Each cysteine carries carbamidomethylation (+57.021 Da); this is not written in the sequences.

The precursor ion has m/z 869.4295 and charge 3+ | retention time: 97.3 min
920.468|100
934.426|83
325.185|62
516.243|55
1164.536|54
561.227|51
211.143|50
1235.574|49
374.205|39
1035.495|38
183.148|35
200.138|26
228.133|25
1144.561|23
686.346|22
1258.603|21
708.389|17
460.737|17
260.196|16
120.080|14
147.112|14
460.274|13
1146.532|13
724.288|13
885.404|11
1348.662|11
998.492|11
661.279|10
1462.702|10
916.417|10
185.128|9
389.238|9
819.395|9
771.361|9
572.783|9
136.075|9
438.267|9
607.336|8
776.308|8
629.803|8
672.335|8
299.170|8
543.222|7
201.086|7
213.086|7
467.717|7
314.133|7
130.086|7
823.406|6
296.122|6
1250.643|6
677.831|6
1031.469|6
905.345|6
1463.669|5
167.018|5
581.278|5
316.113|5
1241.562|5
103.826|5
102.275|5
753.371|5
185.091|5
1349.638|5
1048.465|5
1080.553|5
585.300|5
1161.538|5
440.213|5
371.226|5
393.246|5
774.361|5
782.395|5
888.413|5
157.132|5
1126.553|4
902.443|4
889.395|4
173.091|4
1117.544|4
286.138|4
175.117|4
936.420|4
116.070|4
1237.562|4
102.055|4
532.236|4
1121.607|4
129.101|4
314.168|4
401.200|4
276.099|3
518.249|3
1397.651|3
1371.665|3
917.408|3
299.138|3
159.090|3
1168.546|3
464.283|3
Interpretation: PIYPGGSFDPLNLAEDPDTFAELK
Confidence in the match: 0.99
Theoretical neutral mass: 2605.2588 Da
Error: +3.0 ppm
Intensity explained: 75%
Precursor neutral mass: 2605.267 Da
Termini: one end was not made by the enzyme
Residues whose order the peaks leave open: P1-I2, P4-G6, P17-D18
Peak identities: [(102.055, "imm. E"), (120.080, "imm. F"), (129.101, "y1-H2O"), (130.086, "y1-NH3"), (136.075, "imm. Y"), (147.112, "y1"), (157.132, "internal-LA-CO"), (173.091, "internal-AE-CO"), (183.148, "a2"), (185.091, "internal-DP-CO"), (185.128, "internal-LA"), (200.138, "internal-LN-CO"), (201.086, "internal-AE"), (211.143, "b2"), (213.086, "internal-DP"), (228.133, "internal-LN"), (260.196, "y2"), (296.122, "internal-PDT-H2O"), (299.170, "internal-NLA"), (314.133, "internal-PDT"), (314.168, "internal-LAE"), (316.113, "internal-AED"), (325.185, "internal-PLN"), (371.226, "y3-H2O"), (374.205, "b3"), (389.238, "y3"), (438.267, "internal-PLNL"), (440.213, "internal-DPLN"), (460.274, "y4"), (460.737, "y8^2"), (518.249, "y9^2"), (532.236, "internal-PDTFA"), (561.227, "internal-PGGSFD"), (585.300, "b6"), (607.336, "y5"), (661.279, "internal-PDTFAE"), (672.335, "b7"), (708.389, "y6"), (819.395, "b8"), (916.417, "b9-H2O"), (920.468, "y8"), (934.426, "b9"), (1031.469, "b10"), (1035.495, "y9"), (1126.553, "b11-H2O"), (1144.561, "b11"), (1146.532, "y10-H2O"), (1164.536, "y10"), (1235.574, "y11"), (1258.603, "b12"), (1348.662, "y12"), (1462.702, "y13")]

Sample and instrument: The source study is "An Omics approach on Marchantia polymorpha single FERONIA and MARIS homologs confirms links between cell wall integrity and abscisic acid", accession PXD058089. Taxon: Marchantia polymorpha. Experimental condition: run type: fraction series; material: thallus with rhizoids; pooled conditions: Tak-1, Tak-2, Mpfer-1, Mpmri-1; extract: strong cation exchange fractionation; fraction: SCX fraction 7. For digestion, trypsin was used. Run on Q Exactive Plus, fragmented with HCD.